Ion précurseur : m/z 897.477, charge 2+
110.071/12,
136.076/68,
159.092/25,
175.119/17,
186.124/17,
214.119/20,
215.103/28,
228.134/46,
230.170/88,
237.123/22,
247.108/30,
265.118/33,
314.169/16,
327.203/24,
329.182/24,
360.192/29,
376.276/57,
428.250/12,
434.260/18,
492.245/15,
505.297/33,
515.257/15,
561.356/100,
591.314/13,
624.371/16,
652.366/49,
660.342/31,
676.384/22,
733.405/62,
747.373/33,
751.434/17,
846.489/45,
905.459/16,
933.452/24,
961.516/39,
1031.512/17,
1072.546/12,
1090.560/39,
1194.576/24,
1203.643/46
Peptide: YTLNVLEDLGDGQK(tmt) [99%]
Intensity explained: 69%; Bonds covered: 10 of 13; From protein: Plastin-3 (PLS3, P13797); Precursor neutral mass: 1792.939 Da; Residues whose order the peaks leave open: Y1-T2, L3-N4, G12-Q13
Annotation:
376.28,y1
561.36,y3
676.38,y4
733.41,y5
846.49,y6
961.52,y7
1090.56,y8
1203.64,y9
265.12,b2
492.25,b4
591.31,b5
1072.55,y8-H2O
247.11,b2-H2O
360.19,b3-H2O
237.12,a2
186.12,internal-NV-CO
214.12,internal-NV
228.13,internal-LN
327.20,internal-LNV
329.18,internal-TLN
428.25,internal-TLNV
136.08,imm Y
230.17,cleaved tag

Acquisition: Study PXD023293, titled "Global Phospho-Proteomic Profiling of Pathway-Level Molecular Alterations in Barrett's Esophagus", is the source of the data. The sample derives from Homo sapiens. Experimental condition: material: esophageal biopsy; multiplexed: Barrett's esophagus, paired adjacent normal and non-Barrett's control biopsies. Digestion was done with trypsin. The mass spectrometer used for acquisition was Q Exactive HF-X. The peak lists were processed by MaxQuant, which moves fragments of known charge to their 1+ m/z.